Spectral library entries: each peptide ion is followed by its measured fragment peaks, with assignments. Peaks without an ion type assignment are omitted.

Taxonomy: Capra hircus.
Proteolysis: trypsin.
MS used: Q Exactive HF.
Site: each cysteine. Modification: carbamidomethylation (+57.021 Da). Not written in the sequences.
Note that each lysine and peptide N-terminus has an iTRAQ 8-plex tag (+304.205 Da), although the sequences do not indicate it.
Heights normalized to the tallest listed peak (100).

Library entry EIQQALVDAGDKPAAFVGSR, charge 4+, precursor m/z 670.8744
101.07 <46> <imm Q>
102.06 <10> <imm E>
112.09 <7> <imm R-NH3>
175.12 <32> <y1>
319.17 <12> <y3>
434.25 <100> <b1>
529.34 <7> <b2-H2O>
547.34 <45> <b2>
618.87 <15> <y9^2>
675.40 <24> <b3>
707.38 <10> <y7>
740.42 <22> <y12^2>
803.46 <22> <b4>
804.44 <59> <y8>
847.46 <9> <y14^2>
874.50 <35> <b5>
ID confidence: 0.99

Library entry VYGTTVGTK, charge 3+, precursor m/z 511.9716
129.10 <4> <int. VG-CO>
131.08 <6> <int. GT-CO>
136.08 <47> <imm Y>
141.07 <6> <int. GT-H2O>
157.10 <6> <int. VG>
159.08 <5> <int. GT>
221.09 <6> <int. YG>
296.19 <19> <y3-H2O^2>
305.21 <23> <intact tag>
376.28 <12> <a1>
404.28 <100> <b1>
451.31 <30> <y1>
539.35 <7> <a2>
552.36 <11> <y2>
567.34 <28> <b2>
591.37 <15> <y3-H2O>
609.38 <36> <y3>
624.36 <22> <b3>
690.44 <3> <y4-H2O>
707.40 <23> <b4-H2O>
708.44 <5> <y4>
725.41 <8> <b4>
808.44 <20> <b5-H2O>
826.46 <10> <b5>
ID confidence: 0.99

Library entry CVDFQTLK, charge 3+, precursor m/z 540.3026
101.07 <23> <imm Q>
133.04 <10> <imm C(cam)>
437.25 <7> <a1>
451.31 <100> <y1>
465.24 <48> <b1>
564.30 <9> <b2>
564.40 <22> <y2>
665.44 <13> <y3>
679.33 <86> <b3>
826.41 <8> <b4>
ID confidence: 0.99

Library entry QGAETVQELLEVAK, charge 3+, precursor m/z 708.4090
101.07 <47> <imm Q>
102.06 <36> <imm E>
201.12 <13> <int. TV>
243.13 <34> <int. EL>
258.11 <55> <int. QE>
305.21 <16> <intact tag>
433.27 <74> <b1>
451.32 <99> <y1>
490.29 <24> <b2>
522.35 <100> <y2>
561.33 <43> <b3>
621.42 <44> <y3>
690.37 <63> <b4>
750.46 <33> <y4>
773.41 <57> <b5-H2O>
791.41 <89> <b5>
862.49 <19> <a6>
872.47 <35> <b6-H2O>
890.49 <78> <b6>
1018.55 <43> <b7>
1147.58 <63> <b8>
ID confidence: 0.99